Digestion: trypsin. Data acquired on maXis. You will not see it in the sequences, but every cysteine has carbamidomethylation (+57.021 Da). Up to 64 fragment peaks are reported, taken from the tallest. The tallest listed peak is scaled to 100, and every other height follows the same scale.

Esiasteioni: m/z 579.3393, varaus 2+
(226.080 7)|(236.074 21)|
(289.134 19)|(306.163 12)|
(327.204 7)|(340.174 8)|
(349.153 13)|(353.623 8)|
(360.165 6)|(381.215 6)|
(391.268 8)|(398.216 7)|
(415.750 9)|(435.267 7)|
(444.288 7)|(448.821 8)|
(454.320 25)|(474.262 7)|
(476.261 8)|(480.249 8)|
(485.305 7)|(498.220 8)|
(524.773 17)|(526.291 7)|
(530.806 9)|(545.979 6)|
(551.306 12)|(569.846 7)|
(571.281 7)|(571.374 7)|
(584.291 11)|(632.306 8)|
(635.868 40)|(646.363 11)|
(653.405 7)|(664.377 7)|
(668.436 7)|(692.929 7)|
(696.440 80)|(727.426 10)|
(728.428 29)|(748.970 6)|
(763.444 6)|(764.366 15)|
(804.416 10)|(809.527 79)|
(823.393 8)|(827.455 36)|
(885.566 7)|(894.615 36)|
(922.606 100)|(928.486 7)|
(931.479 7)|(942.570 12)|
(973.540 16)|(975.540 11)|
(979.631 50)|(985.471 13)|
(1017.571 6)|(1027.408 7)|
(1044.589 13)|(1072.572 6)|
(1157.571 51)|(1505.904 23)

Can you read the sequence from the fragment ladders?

The precursor ion (m/z 579.3393, charge 2+) has a neutral mass of 1156.664 Da.

From a start of water plus a proton (19.018), the y ions read from the C-terminal end:
y2 236.074: +217.056 = possibly C(+57.02) + G (order not shown)
y3 349.153: +113.079 = L/I
y? 973.540: +624.387 = unidentified residues
y? 1044.589: +71.049 = A
Subtracting the last y ion from MH+: 113.08 = L/I

Stepping through the b ions from the N-terminus, beginning from a proton (1.007):
b? 454.320: +453.313 = unidentified residues
b? 696.440: +242.120 = possibly E + L/I, or K + N, or N + Q (order not shown)
b? 809.527: +113.087 = L/I
b? 922.606: +113.079 = L/I
b? 979.631: +57.025 = G
Beyond the last b ion, up to the whole peptide (MH+, less water): 160.03 = C(+57.02)

Given the precursor mass, the b ion at 454.320 and the y ion at 973.540 break bonds that are 269.18 apart: possibly L/I + R (order not shown)

From these steps alone: LA[269.18 Da][242.120 Da]LLGC. Read L as L or I.

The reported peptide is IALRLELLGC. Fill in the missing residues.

269.18 Da is LR, whose residues add up to 269.185.
242.120 Da is LE, whose residues add up to 242.127.
Its calculated mass is 1156.664 Da, and the precursor gives 1156.664.

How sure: secure, 99%
Fragment matches: {"b8": 922.606, "b6": 696.440, "b7": 809.527, "b9": 979.631, "a8": 894.615, "b4": 454.320, "y2": 236.074, "y8": 973.540, "y3": 349.153, "y9": 1044.589}